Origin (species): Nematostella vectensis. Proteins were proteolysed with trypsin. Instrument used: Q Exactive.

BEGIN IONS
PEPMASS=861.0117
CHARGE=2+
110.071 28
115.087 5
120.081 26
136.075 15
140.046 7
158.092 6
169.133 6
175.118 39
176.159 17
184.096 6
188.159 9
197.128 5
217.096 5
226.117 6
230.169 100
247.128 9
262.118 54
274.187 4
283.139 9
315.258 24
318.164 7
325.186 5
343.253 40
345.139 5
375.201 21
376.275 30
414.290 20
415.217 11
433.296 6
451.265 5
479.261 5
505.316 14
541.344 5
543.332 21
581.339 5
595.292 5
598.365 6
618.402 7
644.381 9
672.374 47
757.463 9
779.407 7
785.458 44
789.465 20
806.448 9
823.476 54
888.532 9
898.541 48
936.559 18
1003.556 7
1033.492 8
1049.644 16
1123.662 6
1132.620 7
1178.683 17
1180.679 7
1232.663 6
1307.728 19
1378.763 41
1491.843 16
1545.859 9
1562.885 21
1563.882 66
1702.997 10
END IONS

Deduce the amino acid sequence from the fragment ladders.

The precursor at m/z 861.0117, charge 2+, has a neutral mass of 1720.009 Da.

y ladder, read from the C-terminal end, beginning with water plus a proton (19.018):
y1 175.118: +156.100 = R
y2 274.187: +99.069 = V
y 541.344: +267.157 = an unassigned stretch
y 598.365: +57.021 = G
y 823.476: +225.111 = tentatively P + Q, order unknown
y 936.559: +113.083 = L/I
y 1049.644: +113.085 = L/I
y 1178.683: +129.039 = E
y 1307.728: +129.045 = E
y 1378.763: +71.035 = A
Between the last y ion and the whole peptide (MH+): 342.25 = L/I with the terminal +229.16

b series from the N-terminal end, starting value H+ (1.007):
b1 343.253: +342.246 = L/I with the terminal +229.16
b2 414.290: +71.037 = A
b3 543.332: +129.042 = E
b4 672.374: +129.042 = E
b5 785.458: +113.084 = L/I
b6 898.541: +113.083 = L/I
b8 1123.662: +225.121 = tentatively P + Q, order unknown
b9 1180.679: +57.017 = G

Combined: [TMT6plex]-LAEELL<225.121>G<267.157>VR. These steps give only the mass of each gap. Mass does not tell L from I, so L stands for either.

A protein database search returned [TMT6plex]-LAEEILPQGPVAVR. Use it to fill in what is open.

225.121: PQ, 225.111 by calculation
267.157: PVA, 267.158 by calculation
The whole peptide comes to 1720.009 Da, against 1720.009 measured.

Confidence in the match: 0.99
Assigned peaks:
| m/z | ion |
|---|---|
| 175.118 | y1 +R |
| 274.187 | y2 +V |
| 541.344 | y5 +PVA |
| 598.365 | y6 +G |
| 823.476 | y8 +PQ |
| 936.559 | y9 +L |
| 1049.644 | y10 +I |
| 1178.683 | y11 +E |
| 1307.728 | y12 +E |
| 1378.763 | y13 +A |
| 343.253 | b1 +[TMT6plex]-L |
| 414.290 | b2 +A |
| 543.332 | b3 +E |
| 672.374 | b4 +E |
| 785.458 | b5 +I |
| 898.541 | b6 +L |
| 1123.662 | b8 +PQ |
| 1180.679 | b9 +G |
| 158.092 | y1-NH3 |
| 581.339 | y6-NH3 |
| 806.448 | y8-NH3 |
| 315.258 | a1 |
| 644.381 | a4 |
| 757.463 | a5 |
| 169.133 | PV-CO internal |
| 197.128 | PV internal |
| 226.117 | PQ internal |
| 283.139 | PQG internal |
| 325.186 | GPVA internal |
| 479.261 | PQGPV internal |
| 230.169 | intact tag |